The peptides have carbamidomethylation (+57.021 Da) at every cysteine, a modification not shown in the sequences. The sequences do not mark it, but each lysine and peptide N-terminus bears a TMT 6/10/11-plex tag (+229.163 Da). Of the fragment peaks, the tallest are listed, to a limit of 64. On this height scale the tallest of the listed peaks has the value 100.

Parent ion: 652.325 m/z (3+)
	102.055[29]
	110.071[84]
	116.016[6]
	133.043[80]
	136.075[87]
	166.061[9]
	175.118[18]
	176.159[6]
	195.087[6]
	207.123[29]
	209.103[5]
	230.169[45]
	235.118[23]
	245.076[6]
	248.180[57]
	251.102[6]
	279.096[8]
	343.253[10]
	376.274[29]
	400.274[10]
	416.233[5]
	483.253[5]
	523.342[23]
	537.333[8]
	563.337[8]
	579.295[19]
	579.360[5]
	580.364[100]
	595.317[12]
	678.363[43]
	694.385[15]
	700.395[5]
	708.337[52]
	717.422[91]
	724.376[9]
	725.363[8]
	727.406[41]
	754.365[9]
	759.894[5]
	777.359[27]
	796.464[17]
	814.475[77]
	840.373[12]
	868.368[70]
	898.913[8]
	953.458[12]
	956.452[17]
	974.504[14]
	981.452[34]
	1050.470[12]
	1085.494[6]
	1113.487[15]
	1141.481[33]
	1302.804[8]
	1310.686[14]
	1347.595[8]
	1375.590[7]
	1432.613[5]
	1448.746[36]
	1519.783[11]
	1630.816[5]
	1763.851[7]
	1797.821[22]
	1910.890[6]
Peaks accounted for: 376.274 -> y1+; 523.342 -> y2+; 580.364 -> y3+; 717.422 -> y4+; 814.475 -> y5+; 974.504 -> y6+; 416.233 -> b2+; 579.295 -> b3+; 708.337 -> b4+; 868.368 -> b5+; 981.452 -> b6+; 1141.481 -> b7+; 1375.590 -> b9+; 1432.613 -> b10+; 563.337 -> y3-NH3+; 700.395 -> y4-NH3+; 840.373 -> a5+; 953.458 -> a6+; 1113.487 -> a7+; 1347.595 -> a9+; 195.087 -> HG internal; 207.123 -> PH-CO internal; 235.118 -> PH internal; 102.055 -> immonium E; 110.071 -> immonium H; 133.043 -> immonium C(cam); 136.075 -> immonium Y; 230.169 -> tag ion
Ranked matches: {"EGYECICPHGFK": "confident"}
Modifications: only the fixed ones; Intensity explained: 67%; Protein match: EGF-like domain-containing protein (NEMVEDRAFT_v1g130363, A7SSU4); Residues: 17-28; Observed mass: 1953.953 Da; Residues the ladder does not order: E1-G2

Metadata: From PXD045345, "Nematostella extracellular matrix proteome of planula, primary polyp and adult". Sample source (organism): Nematostella vectensis. Recorded for this sample: material: decellularized mesoglea (extracellular matrix). Digestion of the proteins employed trypsin. The mass spectrometer was Q Exactive.